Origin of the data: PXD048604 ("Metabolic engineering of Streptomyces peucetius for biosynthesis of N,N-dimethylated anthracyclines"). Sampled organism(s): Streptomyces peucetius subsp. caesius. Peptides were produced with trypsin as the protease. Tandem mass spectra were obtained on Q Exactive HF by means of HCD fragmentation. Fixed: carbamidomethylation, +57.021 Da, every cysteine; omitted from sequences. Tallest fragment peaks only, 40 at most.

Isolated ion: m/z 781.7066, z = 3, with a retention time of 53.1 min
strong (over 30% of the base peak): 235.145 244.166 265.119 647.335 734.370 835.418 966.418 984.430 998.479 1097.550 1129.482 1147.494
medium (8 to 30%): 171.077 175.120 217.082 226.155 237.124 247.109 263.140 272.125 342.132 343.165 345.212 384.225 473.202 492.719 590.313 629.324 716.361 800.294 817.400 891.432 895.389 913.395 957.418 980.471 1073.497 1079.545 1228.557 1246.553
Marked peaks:
y(2) 244.166
y(3) 345.212
y(6) 590.313
y(7) 647.335
y(8) 734.370
y(9) 835.418
y(10) 998.479
y(11) 1097.550
b(2) 217.082
b(10) 913.395
b(11) 984.430
b(12) 1147.494
b(13) 1246.553
y(2)-H2O 226.155
y(4)-H2O 384.225
y(7)-H2O 629.324
y(8)-H2O 716.361
y(9)-H2O 817.400
y(10)-H2O 980.471
y(11)-H2O 1079.545
b(10)-H2O 895.389
b(11)-H2O 966.418
b(12)-H2O 1129.482
b(13)-H2O 1228.557
internal-YV-CO 235.145
internal-YT-CO 237.124
internal-YT-H2O 247.109
internal-YV 263.140
internal-YT 265.119
internal-PED 342.132
Ranked matches:
1. TDGGAGPEDLAYVVYTSGSTGTPK (99%)
Mods: none
Elemental formula: C101H155N25O39
Theoretical neutral mass: 2342.0914 Da
Explained intensity: 85%
Neutral mass: 2342.098 Da
Order taken from the database: T1-D2, G3-L10, S19-G21, P23-K24